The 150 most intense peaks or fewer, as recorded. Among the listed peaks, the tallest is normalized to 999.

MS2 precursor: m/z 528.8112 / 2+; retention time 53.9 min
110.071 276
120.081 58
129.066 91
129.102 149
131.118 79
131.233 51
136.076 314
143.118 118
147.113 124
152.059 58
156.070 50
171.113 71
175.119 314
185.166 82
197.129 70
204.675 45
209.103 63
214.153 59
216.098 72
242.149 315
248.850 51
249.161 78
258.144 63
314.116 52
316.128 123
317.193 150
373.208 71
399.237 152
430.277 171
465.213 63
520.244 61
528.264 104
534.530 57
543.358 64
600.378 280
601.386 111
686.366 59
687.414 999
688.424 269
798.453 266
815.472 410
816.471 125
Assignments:
- 175.119: y1
- 317.193: y3
- 430.277: y4
- 543.358: y5
- 600.378: y6
- 687.414: y7
- 815.472: y8
- 129.066: b2
- 242.149: b3
- 798.453: y8-NH3
- 399.237: y8-H2O++
- 214.153: a3
- 143.118: internal GL-CO
- 171.113: internal GL
- 216.098: internal QS
- 258.144: internal SGL
- 601.386: y6 M+1
- 816.471: y8 M+1
Best hit: GALQSGLIAAR (confidence 0.99)
Calculated mass: 1055.6087 Da; Precursor mass error: -0.8 ppm; Matched intensity: 61%; Bond coverage: 8 of 10; Species: Cupriavidus metallidurans; Measured neutral mass: 1055.608 Da; Cleavage: one end was not made by the enzyme; Order not shown by the fragments: G1-A2

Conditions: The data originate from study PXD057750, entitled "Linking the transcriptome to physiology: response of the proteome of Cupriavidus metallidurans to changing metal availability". In terms of species, the sample is from Cupriavidus metallidurans CH34. Sample conditions: medium: Tris-buffered mineral salt medium with sodium gluconate. Proteins were proteolysed with trypsin. How were the spectra acquired? On Orbitrap Exploris 480, using HCD.